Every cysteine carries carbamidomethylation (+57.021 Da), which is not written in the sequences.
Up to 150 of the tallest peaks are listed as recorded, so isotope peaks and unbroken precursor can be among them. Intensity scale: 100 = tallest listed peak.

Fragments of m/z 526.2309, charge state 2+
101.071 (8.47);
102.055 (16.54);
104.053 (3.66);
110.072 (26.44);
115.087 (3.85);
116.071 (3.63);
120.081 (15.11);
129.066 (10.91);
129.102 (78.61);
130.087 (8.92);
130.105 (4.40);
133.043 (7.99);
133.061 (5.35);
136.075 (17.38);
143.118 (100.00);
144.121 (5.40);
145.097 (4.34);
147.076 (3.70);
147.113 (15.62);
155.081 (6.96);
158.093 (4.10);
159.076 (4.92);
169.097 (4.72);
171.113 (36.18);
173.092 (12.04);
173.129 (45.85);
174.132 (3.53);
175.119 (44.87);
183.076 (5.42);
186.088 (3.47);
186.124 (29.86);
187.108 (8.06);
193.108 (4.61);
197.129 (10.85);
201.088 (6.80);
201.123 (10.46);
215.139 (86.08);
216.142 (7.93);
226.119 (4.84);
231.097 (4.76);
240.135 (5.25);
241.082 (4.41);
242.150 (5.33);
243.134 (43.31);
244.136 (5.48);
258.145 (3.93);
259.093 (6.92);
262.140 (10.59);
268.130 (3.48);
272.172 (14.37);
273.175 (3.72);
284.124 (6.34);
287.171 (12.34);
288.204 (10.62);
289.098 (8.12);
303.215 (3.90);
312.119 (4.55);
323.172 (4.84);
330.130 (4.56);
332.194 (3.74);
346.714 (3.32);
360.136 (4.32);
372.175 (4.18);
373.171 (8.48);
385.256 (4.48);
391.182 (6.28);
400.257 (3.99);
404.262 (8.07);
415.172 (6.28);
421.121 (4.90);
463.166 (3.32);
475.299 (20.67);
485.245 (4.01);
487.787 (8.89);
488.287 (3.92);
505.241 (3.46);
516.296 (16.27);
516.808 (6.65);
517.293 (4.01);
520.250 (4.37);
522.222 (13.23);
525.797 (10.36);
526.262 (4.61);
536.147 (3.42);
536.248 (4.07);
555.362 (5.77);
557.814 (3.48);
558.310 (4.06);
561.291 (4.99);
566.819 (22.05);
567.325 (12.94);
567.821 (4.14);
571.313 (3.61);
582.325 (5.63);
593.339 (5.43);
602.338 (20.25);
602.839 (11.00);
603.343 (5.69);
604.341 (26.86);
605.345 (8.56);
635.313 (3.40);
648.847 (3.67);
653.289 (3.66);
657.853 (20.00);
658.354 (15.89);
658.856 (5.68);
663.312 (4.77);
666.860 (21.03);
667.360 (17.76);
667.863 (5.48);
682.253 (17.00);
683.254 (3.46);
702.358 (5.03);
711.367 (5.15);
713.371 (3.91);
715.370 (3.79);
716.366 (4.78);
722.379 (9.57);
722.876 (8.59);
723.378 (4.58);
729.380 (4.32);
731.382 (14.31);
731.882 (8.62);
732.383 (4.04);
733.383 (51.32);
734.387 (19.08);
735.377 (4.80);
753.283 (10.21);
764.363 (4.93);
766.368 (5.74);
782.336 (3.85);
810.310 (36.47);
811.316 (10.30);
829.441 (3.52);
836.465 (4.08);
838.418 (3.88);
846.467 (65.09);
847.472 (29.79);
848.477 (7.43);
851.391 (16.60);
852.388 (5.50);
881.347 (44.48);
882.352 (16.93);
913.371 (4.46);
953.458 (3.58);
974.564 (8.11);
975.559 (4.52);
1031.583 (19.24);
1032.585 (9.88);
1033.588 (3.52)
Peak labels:
143.118	a2
129.102	y1-H2O
881.347	y8
810.310	y7
171.113	b2
682.253	y5
882.352	y8 isotope
102.055	imm. E
147.113	y1
522.222	y4
262.140	y2
811.316	y7 isotope
753.283	y6
130.087	y1-NH3
373.171	y3-H2O
289.098	int(GAC)
133.043	imm. C(cam)
391.182	y3
144.121	a2 isotope
242.150	b3
421.121	int(CME)
130.105	y1-H2O isotope
360.136	int(AGAC)
104.053	imm. M
683.254	y5 isotope
536.147	int(CMED)
Peptide candidates: {"GIAGACMEDK": 0.99}
Elemental formula: C41H70N12O16S2
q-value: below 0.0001
Protein match: phosphoenolpyruvate mutase (DPMN_014775, A0A9D4N7Y8)
Order taken from the database: G1-I2

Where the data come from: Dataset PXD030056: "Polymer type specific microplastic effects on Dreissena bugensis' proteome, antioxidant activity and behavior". Origin (species): Dreissena rostriformis bugensis. The proteins had been digested by trypsin. Acquisition instrument: Q Exactive HF-X.